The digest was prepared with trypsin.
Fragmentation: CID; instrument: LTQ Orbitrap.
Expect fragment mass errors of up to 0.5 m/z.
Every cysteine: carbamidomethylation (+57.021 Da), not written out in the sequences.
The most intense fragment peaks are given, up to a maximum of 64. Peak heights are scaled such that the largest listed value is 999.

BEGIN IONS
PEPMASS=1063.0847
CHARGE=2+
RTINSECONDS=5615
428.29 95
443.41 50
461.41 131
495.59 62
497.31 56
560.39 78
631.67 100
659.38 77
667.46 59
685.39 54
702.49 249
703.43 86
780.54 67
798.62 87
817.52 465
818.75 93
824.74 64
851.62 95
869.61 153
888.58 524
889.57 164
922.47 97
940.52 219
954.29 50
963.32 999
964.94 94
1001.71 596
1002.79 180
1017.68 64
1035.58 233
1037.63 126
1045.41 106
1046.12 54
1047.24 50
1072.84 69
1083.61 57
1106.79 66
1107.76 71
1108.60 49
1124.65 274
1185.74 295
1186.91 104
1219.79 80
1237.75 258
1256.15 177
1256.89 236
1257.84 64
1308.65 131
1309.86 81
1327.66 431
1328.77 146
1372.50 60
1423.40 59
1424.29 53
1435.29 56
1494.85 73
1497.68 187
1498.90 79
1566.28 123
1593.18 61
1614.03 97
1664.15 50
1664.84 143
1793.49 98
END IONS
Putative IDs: {"ISPSGADGLAALALADAAVQSVK": "confident, 99%"}
Modifications: none
Intensity explained: 76%
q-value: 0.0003
Order not fixed by the main ion series: I1-S2, P3-G8, Q20-K23
Fragment assignments: y4-H2O (443.41) | y4 (461.41) | y5 (560.39) | y6 (631.67) | b8-H2O (667.46) | b8 (685.39) | y7 (702.49) | y7 M+1 (703.43) | b9-H2O (780.54) | b9 (798.62) | y8 (817.52) | b10-H2O (851.62) | b10 (869.61) | y9 (888.58) | y9 M+1 (889.57) | b11-H2O (922.47) | b11 (940.52) | y21-H2O 2+ (954.29) | y21 2+ (963.32) | y10 (1001.71) | y10 M+1 (1002.79) | b12-H2O (1035.58) | y11 (1072.84) | b13-H2O (1106.79) | b13 (1124.65) | y12 (1185.74) | y12 M+1 (1186.91) | b14-H2O (1219.79) | b14 (1237.75) | y13 (1256.89) | y13 M+1 (1257.84) | b15 (1308.65) | y14 (1327.66) | y14 M+1 (1328.77) | b17 (1494.85) | b19 (1664.84)